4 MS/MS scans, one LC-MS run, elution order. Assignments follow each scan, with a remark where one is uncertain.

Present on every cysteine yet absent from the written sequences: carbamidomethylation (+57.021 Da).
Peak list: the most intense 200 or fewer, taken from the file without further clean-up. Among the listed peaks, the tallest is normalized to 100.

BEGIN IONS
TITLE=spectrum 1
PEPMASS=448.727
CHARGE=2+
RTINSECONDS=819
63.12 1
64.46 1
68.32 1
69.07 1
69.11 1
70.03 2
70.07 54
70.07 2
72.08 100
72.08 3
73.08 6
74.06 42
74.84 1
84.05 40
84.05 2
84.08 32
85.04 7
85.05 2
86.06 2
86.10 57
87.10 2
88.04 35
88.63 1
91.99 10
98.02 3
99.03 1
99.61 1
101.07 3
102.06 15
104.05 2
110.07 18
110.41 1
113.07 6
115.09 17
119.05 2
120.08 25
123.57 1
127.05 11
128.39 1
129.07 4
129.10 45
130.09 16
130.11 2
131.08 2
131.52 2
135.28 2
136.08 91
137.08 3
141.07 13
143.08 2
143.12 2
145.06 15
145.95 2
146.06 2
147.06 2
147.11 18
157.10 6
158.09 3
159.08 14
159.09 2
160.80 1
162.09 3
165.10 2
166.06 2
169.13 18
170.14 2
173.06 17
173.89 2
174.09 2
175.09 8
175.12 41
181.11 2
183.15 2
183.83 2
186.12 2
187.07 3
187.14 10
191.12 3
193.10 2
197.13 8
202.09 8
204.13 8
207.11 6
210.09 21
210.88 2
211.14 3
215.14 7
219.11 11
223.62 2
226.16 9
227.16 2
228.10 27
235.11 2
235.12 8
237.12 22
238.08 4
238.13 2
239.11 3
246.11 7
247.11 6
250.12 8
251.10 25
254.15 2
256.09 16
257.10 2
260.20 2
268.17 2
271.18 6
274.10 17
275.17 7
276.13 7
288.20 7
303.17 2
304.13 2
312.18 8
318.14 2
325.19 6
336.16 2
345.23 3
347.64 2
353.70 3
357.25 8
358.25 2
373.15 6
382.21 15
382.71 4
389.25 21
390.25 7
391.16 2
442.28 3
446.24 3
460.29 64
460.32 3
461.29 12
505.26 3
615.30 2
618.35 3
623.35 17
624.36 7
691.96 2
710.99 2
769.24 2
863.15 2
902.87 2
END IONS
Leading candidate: DGTYATIR
Posterior probability: 95%
Modified residues: none; Matched intensity: 39%; Cleavages seen: 6 of 7; Residues whose order the peaks leave open: D1-G2
Explained peaks: 74.06: imm(T) | 86.10: imm(L/I) | 87.10: imm(L/I)+i | 88.04: a1 | 136.08: imm(Y) | 137.08: imm(Y)+i | 145.06: a2 | 158.09: y1-NH3 | 173.06: b2 | 175.12: y1 | 246.11: a3 | 256.09: b3-H2O | 257.10: b3-H2O+i | 271.18: y2-NH3 | 274.10: b3 | 288.20: y2 | 303.17: y5-H2O^2 | 312.18: y5^2 | 318.14: int TYA-H2O | 336.16: int TYA | 353.70: y6-H2O^2 | 382.21: y7-H2O^2 | 382.71: y7-H2O^2+i | 389.25: y3 | 390.25: y3+i | 442.28: y4-H2O | 460.29: y4 | 461.29: y4+i | 623.35: y5 | 624.36: y5+i

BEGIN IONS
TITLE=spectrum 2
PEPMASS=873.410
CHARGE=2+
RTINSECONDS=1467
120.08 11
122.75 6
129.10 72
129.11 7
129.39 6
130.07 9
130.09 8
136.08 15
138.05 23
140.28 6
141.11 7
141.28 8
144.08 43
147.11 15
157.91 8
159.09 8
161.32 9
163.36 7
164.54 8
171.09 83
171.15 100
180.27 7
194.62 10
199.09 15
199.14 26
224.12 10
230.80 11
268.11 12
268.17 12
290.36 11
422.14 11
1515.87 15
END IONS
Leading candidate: no confident match

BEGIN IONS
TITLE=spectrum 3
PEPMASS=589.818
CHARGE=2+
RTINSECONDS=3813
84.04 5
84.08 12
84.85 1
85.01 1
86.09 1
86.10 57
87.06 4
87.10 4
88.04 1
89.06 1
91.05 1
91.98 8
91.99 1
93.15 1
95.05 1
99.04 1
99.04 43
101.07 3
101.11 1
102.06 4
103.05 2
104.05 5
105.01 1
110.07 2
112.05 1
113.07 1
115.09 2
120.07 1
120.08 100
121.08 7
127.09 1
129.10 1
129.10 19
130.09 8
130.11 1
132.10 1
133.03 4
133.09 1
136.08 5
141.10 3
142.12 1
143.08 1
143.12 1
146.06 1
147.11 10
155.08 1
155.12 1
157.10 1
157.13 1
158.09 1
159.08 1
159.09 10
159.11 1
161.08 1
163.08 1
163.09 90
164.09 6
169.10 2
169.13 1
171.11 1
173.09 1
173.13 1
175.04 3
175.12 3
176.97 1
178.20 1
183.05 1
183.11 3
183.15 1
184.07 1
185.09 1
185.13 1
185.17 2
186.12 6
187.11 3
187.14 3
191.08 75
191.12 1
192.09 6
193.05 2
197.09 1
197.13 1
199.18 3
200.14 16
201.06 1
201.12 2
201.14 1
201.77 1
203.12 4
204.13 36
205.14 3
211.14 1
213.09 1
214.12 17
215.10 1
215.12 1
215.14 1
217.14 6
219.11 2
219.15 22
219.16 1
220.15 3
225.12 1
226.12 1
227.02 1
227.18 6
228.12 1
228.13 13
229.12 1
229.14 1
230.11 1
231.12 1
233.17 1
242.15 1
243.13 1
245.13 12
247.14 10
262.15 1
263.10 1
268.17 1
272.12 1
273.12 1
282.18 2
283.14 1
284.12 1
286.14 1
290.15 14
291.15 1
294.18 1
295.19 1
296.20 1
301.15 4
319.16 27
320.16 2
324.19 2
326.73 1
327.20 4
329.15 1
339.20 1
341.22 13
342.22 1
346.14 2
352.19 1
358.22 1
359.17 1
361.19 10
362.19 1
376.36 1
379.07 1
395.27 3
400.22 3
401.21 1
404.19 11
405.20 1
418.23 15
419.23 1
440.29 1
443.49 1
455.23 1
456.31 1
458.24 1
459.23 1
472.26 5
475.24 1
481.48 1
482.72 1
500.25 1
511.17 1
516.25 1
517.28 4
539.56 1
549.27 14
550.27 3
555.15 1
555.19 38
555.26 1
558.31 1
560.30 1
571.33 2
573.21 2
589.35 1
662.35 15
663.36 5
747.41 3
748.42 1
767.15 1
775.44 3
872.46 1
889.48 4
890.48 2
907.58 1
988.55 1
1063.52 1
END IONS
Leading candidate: none found

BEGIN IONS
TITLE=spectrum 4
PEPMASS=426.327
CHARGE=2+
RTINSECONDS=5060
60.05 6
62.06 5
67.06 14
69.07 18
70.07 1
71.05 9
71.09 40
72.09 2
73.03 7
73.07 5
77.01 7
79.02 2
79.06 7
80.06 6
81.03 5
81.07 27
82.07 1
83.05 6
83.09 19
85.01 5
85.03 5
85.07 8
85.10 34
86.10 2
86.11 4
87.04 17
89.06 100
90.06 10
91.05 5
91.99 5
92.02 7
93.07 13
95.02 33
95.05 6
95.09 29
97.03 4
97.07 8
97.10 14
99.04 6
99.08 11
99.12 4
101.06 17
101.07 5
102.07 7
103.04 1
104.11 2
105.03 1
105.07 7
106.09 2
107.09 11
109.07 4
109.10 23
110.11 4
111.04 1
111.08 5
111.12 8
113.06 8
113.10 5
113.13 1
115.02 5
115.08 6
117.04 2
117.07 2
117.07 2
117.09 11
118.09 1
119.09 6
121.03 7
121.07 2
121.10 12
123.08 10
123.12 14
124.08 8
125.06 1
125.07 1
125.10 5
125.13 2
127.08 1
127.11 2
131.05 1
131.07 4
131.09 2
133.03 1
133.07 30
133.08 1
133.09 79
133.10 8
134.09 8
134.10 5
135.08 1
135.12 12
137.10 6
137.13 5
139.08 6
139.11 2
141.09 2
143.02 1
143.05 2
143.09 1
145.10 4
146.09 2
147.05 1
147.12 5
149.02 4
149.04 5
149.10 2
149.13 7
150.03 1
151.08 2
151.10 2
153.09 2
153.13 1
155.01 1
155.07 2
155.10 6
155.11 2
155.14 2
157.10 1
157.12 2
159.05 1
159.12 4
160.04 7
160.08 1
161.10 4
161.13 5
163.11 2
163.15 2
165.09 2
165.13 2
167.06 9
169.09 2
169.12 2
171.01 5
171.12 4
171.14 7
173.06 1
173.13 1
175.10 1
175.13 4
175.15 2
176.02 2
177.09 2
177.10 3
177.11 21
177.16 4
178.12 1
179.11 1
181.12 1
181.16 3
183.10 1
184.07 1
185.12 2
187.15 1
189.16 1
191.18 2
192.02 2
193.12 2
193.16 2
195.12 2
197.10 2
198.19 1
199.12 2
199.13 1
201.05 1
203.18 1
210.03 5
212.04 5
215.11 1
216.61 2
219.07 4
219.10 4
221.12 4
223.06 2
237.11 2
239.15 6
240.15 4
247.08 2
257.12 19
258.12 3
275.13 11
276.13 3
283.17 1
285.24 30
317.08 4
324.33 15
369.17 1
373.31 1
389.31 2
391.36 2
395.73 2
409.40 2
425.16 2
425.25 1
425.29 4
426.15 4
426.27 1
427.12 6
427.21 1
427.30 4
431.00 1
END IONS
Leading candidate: unknown

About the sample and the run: The sample was taken from Vibrio anguillarum. The study examines how the fish pathogen Vibrio anguillarum adapts its proteome to conditions mimicking vibriosis: growth phase, oxidative stress, iron limitation and exposure to salmon serum (complement). Cell pellets and secretomes were profiled by label-free proteomics. Cultures in LB with 2% salt (LBs20) at 25°C harvested at several OD600 values or grown in M9va with salmon serum; pellet and secretome separated, bead homogenization, TCA precipitation, trypsin digestion, nanoLC-MS/MS on Ultimate 3000 with Q Exactive. Proteolytic enzyme: trypsin. MS instrument: Q Exactive | fragmentation: HCD.